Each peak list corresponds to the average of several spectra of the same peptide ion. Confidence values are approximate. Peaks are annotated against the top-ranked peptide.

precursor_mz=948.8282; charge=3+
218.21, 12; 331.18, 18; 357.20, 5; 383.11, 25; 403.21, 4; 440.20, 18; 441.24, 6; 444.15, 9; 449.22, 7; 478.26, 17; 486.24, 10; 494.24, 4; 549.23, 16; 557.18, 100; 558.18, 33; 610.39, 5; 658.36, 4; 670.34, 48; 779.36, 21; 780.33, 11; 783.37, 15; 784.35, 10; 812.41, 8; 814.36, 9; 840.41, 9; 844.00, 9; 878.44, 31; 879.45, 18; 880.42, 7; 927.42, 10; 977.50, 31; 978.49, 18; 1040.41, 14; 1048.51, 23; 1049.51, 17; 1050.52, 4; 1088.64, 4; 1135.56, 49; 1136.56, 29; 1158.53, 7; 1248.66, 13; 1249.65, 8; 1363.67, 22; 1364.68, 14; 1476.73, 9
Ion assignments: 218.21 -> y2 | 331.18 -> y3 | 383.11 -> b4-H2O | 440.20 -> b5-H2O or y8++ | 478.26 -> y4 | 494.24 -> b10++ | 549.23 -> y5 | 557.18 -> b6 | 558.18 -> b6 isotope | 670.34 -> b7 | 779.36 -> y7 | 780.33 -> y7 isotope | 783.37 -> b8 | 784.35 -> b8 isotope | 812.41 -> a9 | 840.41 -> b9 | 844.00 -> y16++ | 878.44 -> y8 | 879.45 -> y8 isotope | 977.50 -> y9 | 978.49 -> y9 isotope | 1048.51 -> y10 | 1049.51 -> y10 isotope | 1135.56 -> y11 | 1136.56 -> y11 isotope | 1158.53 -> b12 | 1248.66 -> y12 | 1249.65 -> y12 isotope | 1363.67 -> y13 | 1364.68 -> y13 isotope | 1476.73 -> y14
Hits: {"[Acetyl]-AASEGVLLGM[Oxidation]GNPLLDISAVVDDAFLAK": "almost certain, 99%"}
Elemental formula: C126H206N30O42S
Calculated mass: 2843.4627 Da
Share of listed intensity explained: 87%
Bonds covered: 18 of 27

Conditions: The origin of the sample is Zea mays. Fragmentation | HCD. Fragments were measured at unit resolution, so match them within 0.5 m/z.